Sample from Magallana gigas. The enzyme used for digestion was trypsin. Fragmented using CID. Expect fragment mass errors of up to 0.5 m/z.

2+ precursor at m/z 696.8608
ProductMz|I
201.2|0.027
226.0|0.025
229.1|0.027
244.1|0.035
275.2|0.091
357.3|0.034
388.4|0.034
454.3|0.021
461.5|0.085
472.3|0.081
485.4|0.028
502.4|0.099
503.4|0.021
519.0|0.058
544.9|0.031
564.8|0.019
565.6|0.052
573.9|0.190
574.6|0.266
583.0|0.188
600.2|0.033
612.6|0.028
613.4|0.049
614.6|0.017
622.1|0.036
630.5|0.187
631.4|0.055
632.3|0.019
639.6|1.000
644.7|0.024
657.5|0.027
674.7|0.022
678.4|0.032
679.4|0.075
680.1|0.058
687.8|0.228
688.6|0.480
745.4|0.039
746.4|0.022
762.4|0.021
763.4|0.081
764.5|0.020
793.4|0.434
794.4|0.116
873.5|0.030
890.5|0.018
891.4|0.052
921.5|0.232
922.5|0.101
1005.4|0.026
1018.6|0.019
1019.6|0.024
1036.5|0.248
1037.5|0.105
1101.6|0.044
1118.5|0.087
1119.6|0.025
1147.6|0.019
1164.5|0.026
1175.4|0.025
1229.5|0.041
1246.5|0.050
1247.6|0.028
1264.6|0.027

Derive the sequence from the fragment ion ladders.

The precursor, m/z 696.8608 with charge state 2+, has neutral mass 1391.707 Da.

In the y series, reading runs from the C-terminus and begins at water plus a proton (19.018):
y(n) 275.2: +256.2 = possibly K/Q + K/Q
y(n) 388.4: +113.2 = L/I
y(n) 502.4: +114.0 = N
y(n) 793.4: +291.0 = tentatively K/Q + Y, order unknown
y(n) 921.5: +128.1 = K/Q
y(n) 1036.5: +115.0 = D
y(n) 1164.5: +128.0 = K/Q
Intact peptide (MH+) less the final y ion: 228.2 = tentatively D + L/I, or E + V, or M + P, or N + N, order unknown

Reading the b ions from the N-terminus, with a proton (1.007) as the start:
b2 229.1: +228.1 = tentatively D + L/I, or E + V, or M + P, or N + N, order unknown
b3 357.3: +128.2 = K/Q
b4 472.3: +115.0 = D
b5 600.2: +127.9 = K/Q
b6 763.4: +163.2 = Y
b7 891.4: +128.0 = K/Q
b8 1005.4: +114.0 = N
b9 1118.5: +113.1 = L/I
b(n) 1246.5: +128.0 = tentatively K/Q, or A + G, order unknown
Mass difference, last b ion to MH+ minus H2O: 128.2 = K/Q

Result: (228.1 Da)(K/Q)D(K/Q)Y(K/Q)NL(128.0 Da)(K/Q), incomplete where a mass is shown. Read L as L or I.

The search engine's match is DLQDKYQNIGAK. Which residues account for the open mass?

DL weighs 228.111, for the gap of 228.1.
GA weighs 128.059, for the gap of 128.0.
Whole peptide: calculated 1391.704 Da, measured 1391.707.

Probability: 0.99
Peak annotations: 229.1 = b(2); 275.2 = y(3); 357.3 = b(3); 388.4 = y(4); 454.3 = b(4)-H2O; 461.5 = y(8)(2+); 472.3 = b(4); 485.4 = y(5)-NH3; 502.4 = y(5); 503.4 = y(5)+i; 573.9 = y(10)-H2O(2+); 583.0 = y(10)(2+); 600.2 = b(5); 613.4 = y(6)-NH3; 614.6 = y(6)-NH3+i; 630.5 = y(6) or y(11)-H2O(2+); 639.6 = y(11)(2+); 687.8 = precursor-H2O(2+); 745.4 = b(6)-H2O; 763.4 = b(6); 764.5 = b(6)+i; 793.4 = y(7); 794.4 = y(7)+i; 873.5 = b(7)-H2O; 891.4 = b(7); 921.5 = y(8); 922.5 = y(8)+i; 1005.4 = b(8); 1018.6 = y(9)-H2O; 1019.6 = y(9)-NH3; 1036.5 = y(9); 1037.5 = y(9)+i; 1101.6 = b(9)-NH3; 1118.5 = b(9); 1119.6 = b(9)+i; 1164.5 = y(10); 1229.5 = b(11)-NH3; 1246.5 = b(11); 1247.6 = b(11)+i